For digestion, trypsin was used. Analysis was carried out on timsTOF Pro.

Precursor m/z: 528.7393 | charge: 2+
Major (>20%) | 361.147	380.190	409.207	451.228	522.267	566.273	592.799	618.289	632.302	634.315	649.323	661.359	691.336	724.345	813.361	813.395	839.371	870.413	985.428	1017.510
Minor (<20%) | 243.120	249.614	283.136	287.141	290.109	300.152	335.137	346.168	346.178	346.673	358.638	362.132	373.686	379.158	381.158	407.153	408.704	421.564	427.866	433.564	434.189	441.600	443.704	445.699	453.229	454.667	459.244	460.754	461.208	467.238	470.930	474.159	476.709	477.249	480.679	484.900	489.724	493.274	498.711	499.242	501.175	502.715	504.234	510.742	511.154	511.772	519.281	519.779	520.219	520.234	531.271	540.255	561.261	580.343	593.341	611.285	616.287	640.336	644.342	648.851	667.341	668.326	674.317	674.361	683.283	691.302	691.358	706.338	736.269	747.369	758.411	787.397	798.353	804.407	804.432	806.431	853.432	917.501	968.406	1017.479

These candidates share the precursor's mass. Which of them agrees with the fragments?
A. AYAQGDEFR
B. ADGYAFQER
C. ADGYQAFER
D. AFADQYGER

C = ADGYQAFER. b and y ions matched: 2 for A, 4 for B, 6 for C and 1 for D.

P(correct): 99%
Peaks accounted for:
ion	m/z
a4	379.158
b4	407.153
y3	451.228
precursor-NH3++	520.234
y4	522.267
y6	813.395
y7	870.413
y8-NH3	968.406
y8	985.428